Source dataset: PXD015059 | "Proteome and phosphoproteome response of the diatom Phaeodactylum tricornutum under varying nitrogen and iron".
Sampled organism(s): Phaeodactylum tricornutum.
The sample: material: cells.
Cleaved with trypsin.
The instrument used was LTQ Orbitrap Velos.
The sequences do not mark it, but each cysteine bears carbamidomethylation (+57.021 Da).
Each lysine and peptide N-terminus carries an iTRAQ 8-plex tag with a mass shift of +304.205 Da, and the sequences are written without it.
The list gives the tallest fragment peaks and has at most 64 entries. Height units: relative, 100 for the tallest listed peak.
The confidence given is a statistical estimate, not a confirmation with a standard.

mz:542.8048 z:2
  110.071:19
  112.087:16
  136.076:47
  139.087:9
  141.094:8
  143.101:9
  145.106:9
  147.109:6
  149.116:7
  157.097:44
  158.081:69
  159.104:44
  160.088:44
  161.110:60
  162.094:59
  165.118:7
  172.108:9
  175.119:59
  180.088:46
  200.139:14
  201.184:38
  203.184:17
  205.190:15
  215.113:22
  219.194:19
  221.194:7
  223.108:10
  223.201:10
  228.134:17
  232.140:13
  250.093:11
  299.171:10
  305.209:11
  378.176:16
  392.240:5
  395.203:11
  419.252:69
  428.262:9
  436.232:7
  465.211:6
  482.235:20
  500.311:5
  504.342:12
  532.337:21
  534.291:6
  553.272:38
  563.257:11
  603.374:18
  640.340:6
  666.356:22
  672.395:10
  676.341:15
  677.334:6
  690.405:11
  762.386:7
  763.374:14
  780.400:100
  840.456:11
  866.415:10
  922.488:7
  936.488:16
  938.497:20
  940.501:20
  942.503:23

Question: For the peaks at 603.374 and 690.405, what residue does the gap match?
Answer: The interval measures 87.031 and matches serine (S), residue mass 87.032.

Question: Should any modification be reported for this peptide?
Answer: No modification to report.

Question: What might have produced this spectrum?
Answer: NIASYGR, probability 99%

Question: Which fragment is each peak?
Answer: [(175.119, "y1"), (232.140, "y2"), (395.203, "y3"), (482.235, "y4"), (553.272, "y5"), (666.356, "y6"), (419.252, "b1"), (532.337, "b2"), (603.374, "b3"), (690.405, "b4"), (215.113, "y2-NH3"), (378.176, "y3-NH3"), (465.211, "y4-NH3"), (672.395, "b4-H2O"), (504.342, "a2"), (534.291, "parent-NH3²⁺"), (112.087, "imm. R-NH3"), (136.076, "imm. Y")]

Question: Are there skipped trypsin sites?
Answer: Missed cleavages: none.